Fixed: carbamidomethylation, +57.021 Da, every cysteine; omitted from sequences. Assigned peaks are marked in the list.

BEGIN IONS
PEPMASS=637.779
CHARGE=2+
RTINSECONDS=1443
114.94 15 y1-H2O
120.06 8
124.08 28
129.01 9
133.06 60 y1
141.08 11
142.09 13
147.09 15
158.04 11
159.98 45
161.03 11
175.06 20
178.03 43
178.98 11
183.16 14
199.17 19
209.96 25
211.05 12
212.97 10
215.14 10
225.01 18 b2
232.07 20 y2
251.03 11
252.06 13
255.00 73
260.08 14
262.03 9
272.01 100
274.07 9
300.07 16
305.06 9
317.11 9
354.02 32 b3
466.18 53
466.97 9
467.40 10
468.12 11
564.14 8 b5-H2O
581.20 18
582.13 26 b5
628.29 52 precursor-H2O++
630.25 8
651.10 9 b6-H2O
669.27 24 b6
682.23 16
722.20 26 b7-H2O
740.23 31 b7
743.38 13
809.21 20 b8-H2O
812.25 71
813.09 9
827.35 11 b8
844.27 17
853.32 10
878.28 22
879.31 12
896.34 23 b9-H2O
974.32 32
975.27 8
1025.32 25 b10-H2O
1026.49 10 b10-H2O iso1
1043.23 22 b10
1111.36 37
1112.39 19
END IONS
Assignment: SHELDSASSEVN
Certainty: 99%
Elemental formula: C50H79N15O24; Calculated monoisotopic mass: 1273.5422 Da; Share of listed intensity explained: 31%; Backbone bonds with an ion: 8 of 11; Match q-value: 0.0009; Order taken from the database: S1-H2, L4-D5, S9-E10

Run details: The protease here was trypsin. Precursor fragmentation: HCD. Expect fragment mass errors of up to 0.5 m/z.